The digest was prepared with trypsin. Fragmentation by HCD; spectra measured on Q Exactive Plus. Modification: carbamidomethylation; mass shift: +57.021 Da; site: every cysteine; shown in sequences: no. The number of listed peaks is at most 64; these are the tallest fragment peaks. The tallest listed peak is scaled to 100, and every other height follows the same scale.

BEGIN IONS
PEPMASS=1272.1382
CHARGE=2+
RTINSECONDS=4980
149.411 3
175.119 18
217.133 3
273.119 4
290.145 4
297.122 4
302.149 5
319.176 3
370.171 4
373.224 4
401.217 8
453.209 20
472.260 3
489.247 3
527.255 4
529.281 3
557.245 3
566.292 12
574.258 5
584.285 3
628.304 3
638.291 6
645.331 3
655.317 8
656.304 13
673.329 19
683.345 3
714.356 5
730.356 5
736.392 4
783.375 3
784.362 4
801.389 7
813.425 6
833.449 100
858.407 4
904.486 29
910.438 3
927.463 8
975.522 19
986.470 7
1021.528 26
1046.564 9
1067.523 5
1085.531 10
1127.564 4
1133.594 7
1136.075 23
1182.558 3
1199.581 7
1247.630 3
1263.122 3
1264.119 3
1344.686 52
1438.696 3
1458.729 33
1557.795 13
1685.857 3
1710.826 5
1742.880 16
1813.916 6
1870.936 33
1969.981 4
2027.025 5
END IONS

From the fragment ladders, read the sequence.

The precursor ion (m/z 1272.1382, charge 2+) has a neutral mass of 2542.262 Da.

y-ion series, C-terminus onward, starting at 19.018 (water plus a proton):
y1 175.119: +156.101 = R
y2 290.145: +115.026 = D
y3 453.209: +163.064 = Y
y4 566.292: +113.083 = L/I
y6 736.392: +170.100 = a gap that fits A + V, or G + L/I (order open)
y7 833.449: +97.057 = P
y8 904.486: +71.037 = A
y9 975.522: +71.036 = A
y10 1046.564: +71.042 = A
y11 1133.594: +87.030 = S
y12 1247.630: +114.036 = N
y13 1344.686: +97.056 = P
y14 1458.729: +114.043 = N
y15 1557.795: +99.066 = V
y16 1685.857: +128.062 = Q
y17 1742.880: +57.023 = G
y18 1813.916: +71.036 = A
y19 1870.936: +57.020 = G
y ion 2027.025: +156.089 = a gap that fits R, or G + V (order open)
Spacing between the final y ion and MH+: 516.24 = a stretch of undetermined residues

The b-ion series, read from the N-terminus, with a start of 1.007 (one proton):
b ion 273.119: +272.112 = a stretch of undetermined residues
b ion 370.171: +97.052 = P
b ion 574.258: +204.087 = a gap that fits F + G (order open)
b ion 673.329: +99.071 = V
b ion 730.356: +57.027 = G
b ion 801.389: +71.033 = A
b ion 858.407: +57.018 = G
b ion 986.470: +128.063 = Q
b ion 1085.531: +99.061 = V
b ion 1199.581: +114.050 = N
b ion 1710.826: +511.245 = a stretch of undetermined residues

Between the cleavages of b 370.171 and y 2027.025, by the precursor mass: 147.08 = F
Between the cleavages of b 574.258 and y 2027.025, by the precursor mass: 57.01 = G

Reading, N- to C-terminus: <272.112>PFGVGAGQVNPNSAAAP<170.100>LYDR (unresolved stretches are given as masses). L = Leu or Ile.

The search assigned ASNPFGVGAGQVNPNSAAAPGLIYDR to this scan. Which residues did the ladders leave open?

ASN weighs 272.112, for the gap of 272.112.
GL weighs 170.106, for the gap of 170.100.
Its calculated mass is 2542.256 Da, and the precursor gives 2542.262.

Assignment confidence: 99%
Assignments: 175.12 [y1 +R] | 290.15 [y2 +D] | 453.21 [y3 +Y] | 566.29 [y4 +I] | 736.39 [y6 +GL] | 833.45 [y7 +P] | 904.49 [y8 +A] | 975.52 [y9 +A] | 1046.56 [y10 +A] | 1133.59 [y11 +S] | 1247.63 [y12 +N] | 1344.69 [y13 +P] | 1458.73 [y14 +N] | 1557.80 [y15 +V] | 1685.86 [y16 +Q] | 1742.88 [y17 +G] | 1813.92 [y18 +A] | 1870.94 [y19 +G] | 2027.03 [y21 +GV] | 1136.08 [y23²⁺ +PF] | 273.12 [b3 +ASN] | 370.17 [b4 +P] | 574.26 [b6 +FG] | 673.33 [b7 +V] | 730.36 [b8 +G] | 801.39 [b9 +A] | 858.41 [b10 +G] | 986.47 [b11 +Q] | 1085.53 [b12 +V] | 1199.58 [b13 +N] | 1710.83 [b19] | 927.46 [y19-NH3²⁺] | 1127.56 [y23-NH3²⁺] | 655.32 [b7-H2O] | 656.30 [b7-NH3] | 783.38 [b9-H2O] | 784.36 [b9-NH3] | 1067.52 [b12-H2O] | 1182.56 [b13-NH3] | 645.33 [a7] | 1263.12 [precursor-H2O²⁺] | 302.15 [internal PFG] | 401.22 [internal PFGV]